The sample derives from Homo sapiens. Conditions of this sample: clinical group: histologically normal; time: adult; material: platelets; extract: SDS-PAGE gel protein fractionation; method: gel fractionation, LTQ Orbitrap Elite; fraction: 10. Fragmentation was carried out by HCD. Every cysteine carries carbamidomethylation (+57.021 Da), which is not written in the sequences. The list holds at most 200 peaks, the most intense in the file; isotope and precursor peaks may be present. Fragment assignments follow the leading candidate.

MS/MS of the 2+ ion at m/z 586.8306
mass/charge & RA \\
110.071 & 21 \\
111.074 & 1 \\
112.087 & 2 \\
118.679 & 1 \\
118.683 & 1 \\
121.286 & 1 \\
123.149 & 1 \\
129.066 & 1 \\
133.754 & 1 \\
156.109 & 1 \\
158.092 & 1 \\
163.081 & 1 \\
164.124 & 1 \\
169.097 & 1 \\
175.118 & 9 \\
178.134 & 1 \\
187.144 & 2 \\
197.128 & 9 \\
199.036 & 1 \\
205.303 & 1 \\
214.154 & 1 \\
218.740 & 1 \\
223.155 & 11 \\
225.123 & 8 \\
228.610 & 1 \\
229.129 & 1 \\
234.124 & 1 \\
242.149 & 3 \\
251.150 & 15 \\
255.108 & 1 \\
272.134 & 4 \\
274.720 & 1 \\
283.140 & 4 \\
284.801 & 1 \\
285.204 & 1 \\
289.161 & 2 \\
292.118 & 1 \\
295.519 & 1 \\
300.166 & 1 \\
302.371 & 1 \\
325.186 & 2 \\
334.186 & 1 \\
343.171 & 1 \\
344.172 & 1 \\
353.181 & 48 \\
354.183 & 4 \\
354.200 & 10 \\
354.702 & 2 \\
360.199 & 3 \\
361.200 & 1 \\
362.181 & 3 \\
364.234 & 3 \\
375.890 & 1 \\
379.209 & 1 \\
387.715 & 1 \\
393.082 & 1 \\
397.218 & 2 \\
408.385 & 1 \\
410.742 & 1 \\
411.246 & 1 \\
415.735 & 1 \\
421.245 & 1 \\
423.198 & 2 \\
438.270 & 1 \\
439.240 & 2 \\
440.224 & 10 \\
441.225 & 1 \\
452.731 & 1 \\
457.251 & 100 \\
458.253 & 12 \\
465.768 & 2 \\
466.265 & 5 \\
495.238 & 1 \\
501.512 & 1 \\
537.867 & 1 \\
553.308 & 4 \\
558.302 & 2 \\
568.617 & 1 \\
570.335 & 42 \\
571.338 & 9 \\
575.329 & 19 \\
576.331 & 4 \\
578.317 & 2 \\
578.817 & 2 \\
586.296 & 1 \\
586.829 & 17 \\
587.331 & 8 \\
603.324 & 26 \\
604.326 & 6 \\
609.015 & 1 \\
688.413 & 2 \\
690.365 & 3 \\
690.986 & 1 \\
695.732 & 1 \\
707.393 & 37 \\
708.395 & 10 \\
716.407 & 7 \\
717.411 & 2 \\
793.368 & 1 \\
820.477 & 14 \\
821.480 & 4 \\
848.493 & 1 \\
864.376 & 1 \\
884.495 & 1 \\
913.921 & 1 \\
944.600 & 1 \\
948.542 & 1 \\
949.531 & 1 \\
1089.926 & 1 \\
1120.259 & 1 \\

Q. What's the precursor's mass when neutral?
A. Evaluating 2 × (m/z − 1.00728) gives 1171.647 Da.

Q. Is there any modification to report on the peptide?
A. Yes. To be listed: cyclisation to pyroglutamate on the N-terminus.

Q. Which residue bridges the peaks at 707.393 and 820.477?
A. Delta = 113.084; match: leucine or isoleucine (L/I) (residue mass 113.084).

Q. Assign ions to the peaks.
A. y1 +R 175.118, y2 +N 289.161, y3 +A 360.199, y4 +P 457.251, y5 +L 570.335, y6 +H 707.393, y6 2+ 354.200, y7 +L 820.477, y7 2+ 410.742, y8 +Q 948.542, b2 +[-17.0265]-QL 225.123, b3 +Q 353.181, b4 +L 466.265, b5 +H 603.324, b6 +L 716.407, b8 +PA 884.495, y1-NH3 158.092, y2-NH3 272.134, y3-NH3 343.171, y4-H2O 439.240, y4-NH3 440.224, y5-NH3 553.308, y6-NH3 690.365, a2 197.128, a3 325.186, a4 438.270, a5 575.329, a6 688.413, prec-NH3 2+ 578.317, prec 2+ 586.829, int. PA 169.097, int. LQ-CO 214.154, int. LH-CO 223.155, int. LQ 242.149, int. LH 251.150, int. PAN 283.140, int. LHL 364.234, int. QLH 379.209, imm. H 110.071, imm. R-NH3 112.087, imm. H 13C 111.074, y3-NH3 13C 344.172, b3 13C 354.183, y6 2+ 13C 354.702, y3 13C 361.200, y7 2+ 13C 411.246, y4-NH3 13C 441.225, y4 13C 458.253, y5 13C 571.338, a5 13C 576.331, prec-NH3 2+ 13C 578.817, prec 2+ 13C 587.331, b5 13C 604.326, y6 13C 708.395, b6 13C 717.411, y7 13C 821.480

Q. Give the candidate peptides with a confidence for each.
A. {"[-17.0265]-QLQLHLPANR": "very strong, 99%"}

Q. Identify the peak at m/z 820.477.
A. What appears at m/z 820.477 is y7, namely the last 7 residues (LHLPANR), charge 1+.

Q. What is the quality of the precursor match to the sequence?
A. The error is +0.4 ppm relative to the theoretical m/z of 586.8304.